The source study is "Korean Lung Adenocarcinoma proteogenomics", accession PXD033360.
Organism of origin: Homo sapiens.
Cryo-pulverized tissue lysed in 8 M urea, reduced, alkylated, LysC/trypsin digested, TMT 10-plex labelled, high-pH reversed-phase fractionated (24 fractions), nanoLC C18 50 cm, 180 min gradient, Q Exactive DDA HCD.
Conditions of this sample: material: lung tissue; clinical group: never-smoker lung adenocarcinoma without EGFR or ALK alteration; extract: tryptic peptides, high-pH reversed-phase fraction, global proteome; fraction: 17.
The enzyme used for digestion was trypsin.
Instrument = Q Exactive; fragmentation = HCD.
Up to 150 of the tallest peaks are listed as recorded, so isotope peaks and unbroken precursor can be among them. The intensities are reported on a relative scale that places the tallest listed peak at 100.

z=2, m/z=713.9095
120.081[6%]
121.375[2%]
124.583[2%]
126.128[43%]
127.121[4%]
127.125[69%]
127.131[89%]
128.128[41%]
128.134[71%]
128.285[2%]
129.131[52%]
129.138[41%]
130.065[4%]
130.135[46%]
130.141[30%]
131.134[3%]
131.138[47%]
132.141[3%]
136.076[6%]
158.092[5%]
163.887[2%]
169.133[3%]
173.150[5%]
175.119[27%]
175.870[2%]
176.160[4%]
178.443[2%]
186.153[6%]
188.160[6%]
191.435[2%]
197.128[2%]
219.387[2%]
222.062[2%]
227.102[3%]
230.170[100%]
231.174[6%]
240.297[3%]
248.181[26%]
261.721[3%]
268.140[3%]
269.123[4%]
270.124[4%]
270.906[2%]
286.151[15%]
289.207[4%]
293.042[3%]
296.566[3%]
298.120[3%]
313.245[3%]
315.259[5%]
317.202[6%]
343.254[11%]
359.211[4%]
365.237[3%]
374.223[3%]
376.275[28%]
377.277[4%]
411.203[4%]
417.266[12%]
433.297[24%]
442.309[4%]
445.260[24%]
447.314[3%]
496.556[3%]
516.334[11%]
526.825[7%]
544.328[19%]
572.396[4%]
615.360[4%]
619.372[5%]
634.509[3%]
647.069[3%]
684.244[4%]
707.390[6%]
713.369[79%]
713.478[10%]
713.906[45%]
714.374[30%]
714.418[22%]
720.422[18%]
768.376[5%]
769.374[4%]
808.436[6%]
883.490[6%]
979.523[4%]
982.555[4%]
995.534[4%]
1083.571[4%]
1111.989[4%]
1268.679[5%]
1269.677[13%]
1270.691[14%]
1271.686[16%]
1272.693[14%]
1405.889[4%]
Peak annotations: 230.170 tag ion, 127.131 reporter, 128.134 reporter, 127.125 reporter, 129.131 reporter, 131.138 reporter, 130.135 reporter, 713.906 precursor^2, 126.128 reporter, 129.138 reporter, 128.128 reporter, 130.141 reporter, 376.275 y1, 433.297 y2, 445.260 b3, 544.328 b4, 720.422 y4, 417.266 a3, 516.334 a4, 707.390 b5, 231.174 tag ion 13C, 317.202 b1, 136.076 Y immonium, 883.490 y5, 808.436 b6, 619.372 y3, 982.555 y6, 127.121 reporter, 289.207 a1, 377.277 y1 13C, 374.223 b2, 131.134 reporter, 132.141 reporter 13C
Interpretation: (tmt)-SGAVYTWGK(tmt) - 0.99
Modified residues: a TMT 6/10/11-plex tag on the N-terminus and a TMT 6/10/11-plex tag on K9
Error: +1.6 ppm
Matched intensity: 66%
Bond coverage: 8 of 8
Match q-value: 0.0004
From protein: E3 ubiquitin-protein ligase HERC2 (HERC2, O95714)
Organism: Homo sapiens
Neutral mass: 1425.804 Da